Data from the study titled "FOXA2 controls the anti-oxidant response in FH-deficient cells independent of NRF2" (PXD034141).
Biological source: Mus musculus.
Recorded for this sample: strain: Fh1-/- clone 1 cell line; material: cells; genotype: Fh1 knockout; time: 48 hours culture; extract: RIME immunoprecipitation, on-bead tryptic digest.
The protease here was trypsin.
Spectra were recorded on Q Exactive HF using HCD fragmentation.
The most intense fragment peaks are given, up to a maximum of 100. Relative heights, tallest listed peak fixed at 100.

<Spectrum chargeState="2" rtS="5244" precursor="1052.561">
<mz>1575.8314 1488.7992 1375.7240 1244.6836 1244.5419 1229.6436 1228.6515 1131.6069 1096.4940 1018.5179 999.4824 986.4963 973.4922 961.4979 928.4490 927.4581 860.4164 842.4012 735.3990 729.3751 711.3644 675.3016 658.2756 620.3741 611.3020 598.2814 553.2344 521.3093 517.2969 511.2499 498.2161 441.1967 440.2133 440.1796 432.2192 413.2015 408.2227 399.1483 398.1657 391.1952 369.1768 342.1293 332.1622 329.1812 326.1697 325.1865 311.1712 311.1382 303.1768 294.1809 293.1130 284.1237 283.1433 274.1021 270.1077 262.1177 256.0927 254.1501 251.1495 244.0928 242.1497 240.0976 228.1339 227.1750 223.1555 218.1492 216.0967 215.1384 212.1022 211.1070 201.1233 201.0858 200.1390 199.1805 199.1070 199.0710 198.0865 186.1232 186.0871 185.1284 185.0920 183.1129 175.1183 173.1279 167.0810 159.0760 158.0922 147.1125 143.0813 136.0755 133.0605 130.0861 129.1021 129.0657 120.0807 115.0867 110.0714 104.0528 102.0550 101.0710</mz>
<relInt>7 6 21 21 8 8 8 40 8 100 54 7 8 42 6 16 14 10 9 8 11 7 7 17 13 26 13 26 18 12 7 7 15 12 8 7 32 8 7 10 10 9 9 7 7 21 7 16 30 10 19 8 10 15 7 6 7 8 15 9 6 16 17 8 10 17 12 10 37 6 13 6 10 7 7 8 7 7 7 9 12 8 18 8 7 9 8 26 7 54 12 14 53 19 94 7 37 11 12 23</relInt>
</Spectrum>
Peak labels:
y1 +K 147.11
y2 +F 294.18
y3 +N 408.22
y4 +I 521.31
y5 +V 620.37
y6 +D 735.40
y8 +PE 961.50
y9 +G 1018.52
y10 +I 1131.61
y11 +L 1244.68
y12 +M 1375.72
y13 +L 1488.80
y14 +S 1575.83
b2 +AA 143.08
b8 729.38
b9 +M 860.42
b10 +L 973.49
y1-H2O 129.10
y1-NH3 130.09
y3-NH3 391.20
b3-H2O 212.10
b5-H2O 398.17
b6-H2O 511.25
b7-H2O 598.28
b8-H2O 711.36
b9-H2O 842.40
a2 115.09
internal AS 159.08
internal LS-CO 173.13
internal LS-H2O 183.11
internal LI-CO 199.18
internal IN-CO 200.14
internal LS 201.12
internal LI 227.18
internal IN 228.13
internal SEG-H2O 256.09
internal NF 262.12
internal SEG 274.10
internal GPE 284.12
internal SLM 332.16
internal PED 342.13
internal GPED 399.15
internal PEDV 441.20
E immonium 102.06
M immonium 104.05
F immonium 120.08
Ranked matches: {"AASEGLSLMLIGPEDVINFK": 0.90}
Mods: none
Formula: C94H154N22O30S
Monoisotopic mass: 2103.0922 Da
Intensity explained: 54%
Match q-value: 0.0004
From protein: ATP-dependent RNA helicase DDX24 (Ddx24, Q9ESV0)
Residues: 681-700
Organism: Mus musculus
Neutral mass: 2103.107 Da
Order not fixed by the main ion series: S3-L6, P13-E14